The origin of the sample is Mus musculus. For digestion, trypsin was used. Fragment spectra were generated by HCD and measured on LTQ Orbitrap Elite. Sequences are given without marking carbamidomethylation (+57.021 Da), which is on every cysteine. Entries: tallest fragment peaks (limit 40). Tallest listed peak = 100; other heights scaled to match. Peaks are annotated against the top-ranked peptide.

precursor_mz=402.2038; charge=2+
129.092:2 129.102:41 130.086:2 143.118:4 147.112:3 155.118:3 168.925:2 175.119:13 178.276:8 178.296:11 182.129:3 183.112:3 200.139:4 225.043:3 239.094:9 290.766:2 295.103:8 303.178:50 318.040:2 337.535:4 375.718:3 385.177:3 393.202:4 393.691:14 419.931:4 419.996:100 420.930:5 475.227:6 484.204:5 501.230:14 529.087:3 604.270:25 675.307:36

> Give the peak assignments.
175.119: y_1 | 182.129: b_2-H2O | 183.112: b_2-NH3 | 200.139: b_2 | 303.178: y_2 | 393.202: p-H2O++ | 393.691: p-NH3++ | 475.227: y_4 | 484.204: b_5-NH3 | 501.230: b_5 | 604.270: y_5 | 675.307: y_6

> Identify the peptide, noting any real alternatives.
KAEGDQR
Chance of being right: 99%
Close rivals: none found

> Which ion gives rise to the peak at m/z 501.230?
m/z 501.230: b_5, the first 5 residues (KAEGD), charge 1+.

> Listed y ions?
y1, y2, y4, y5 and y6.